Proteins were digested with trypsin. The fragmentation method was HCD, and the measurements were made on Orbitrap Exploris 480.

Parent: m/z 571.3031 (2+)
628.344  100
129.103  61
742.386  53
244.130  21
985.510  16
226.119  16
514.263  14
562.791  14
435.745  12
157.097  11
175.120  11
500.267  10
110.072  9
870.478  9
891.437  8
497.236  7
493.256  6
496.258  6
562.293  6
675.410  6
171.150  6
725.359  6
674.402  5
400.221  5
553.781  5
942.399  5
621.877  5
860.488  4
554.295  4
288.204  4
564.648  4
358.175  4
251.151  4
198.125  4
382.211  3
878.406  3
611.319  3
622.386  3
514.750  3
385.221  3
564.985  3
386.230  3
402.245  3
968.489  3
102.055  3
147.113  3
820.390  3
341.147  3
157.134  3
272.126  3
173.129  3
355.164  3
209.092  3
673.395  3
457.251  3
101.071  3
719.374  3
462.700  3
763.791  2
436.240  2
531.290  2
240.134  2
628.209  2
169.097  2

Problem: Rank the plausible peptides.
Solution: GVDKNPENLR
Posterior probability: 99%

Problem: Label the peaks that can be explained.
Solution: immonium E = 102.055; a2 = 129.103; b2 = 157.097; y1 = 175.120; a3 = 244.130; b3 = 272.126; y2 = 288.204; NPE internal = 341.147; DKN internal = 358.175; b4-H2O = 382.211; y3-NH3 = 385.221; b4 = 400.221; y3 = 402.245; y7 2+ = 435.745; y8 2+ = 493.256; b5-H2O = 496.258; b5-NH3 = 497.236; b5 = 514.263; y4 = 531.290; precursor-H2O 2+ = 562.293; precursor-NH3 2+ = 562.791; b6 = 611.319; y5 = 628.344; y6-NH3 = 725.359; y6 = 742.386; y7 = 870.478; y8-NH3 = 968.489; y8 = 985.510

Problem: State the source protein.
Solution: Prephenate dehydrogenase (SAMN02745219_02017, A0A1M6HH76, Desulfofundulus thermosubterraneus), residues 32 to 41.

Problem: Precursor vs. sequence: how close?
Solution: The error is +2.5 ppm relative to the theoretical m/z of 571.3016.

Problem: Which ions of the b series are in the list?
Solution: b2, b3, b4, b5 and b6.